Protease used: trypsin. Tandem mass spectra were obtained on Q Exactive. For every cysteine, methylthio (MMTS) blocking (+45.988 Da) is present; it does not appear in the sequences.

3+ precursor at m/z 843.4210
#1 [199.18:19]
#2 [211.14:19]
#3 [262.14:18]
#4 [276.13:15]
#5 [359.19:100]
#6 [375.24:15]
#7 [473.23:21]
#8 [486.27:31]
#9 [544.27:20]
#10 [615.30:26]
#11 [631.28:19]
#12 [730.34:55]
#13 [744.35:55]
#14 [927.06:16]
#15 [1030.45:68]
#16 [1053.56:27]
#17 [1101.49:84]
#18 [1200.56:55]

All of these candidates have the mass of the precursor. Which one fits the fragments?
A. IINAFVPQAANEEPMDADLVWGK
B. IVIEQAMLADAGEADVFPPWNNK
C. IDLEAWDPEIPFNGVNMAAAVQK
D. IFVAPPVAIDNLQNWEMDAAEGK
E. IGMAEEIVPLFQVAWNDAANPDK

(E)
For the b and y ions, the match counts are 0 for A, 0 for B, 0 for C, 0 for D and 12 for E.

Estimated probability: 99%
Peak annotations: {"y2": 262.14, "y3": 359.19, "y4": 473.23, "y5": 544.27, "y6": 615.30, "y7": 730.34, "y9": 1030.45, "y10": 1101.49, "y11": 1200.56, "b6": 631.28, "b7": 744.35, "b10": 1053.56, "PL internal": 211.14, "FQ internal": 276.13, "PLFQ internal": 486.27}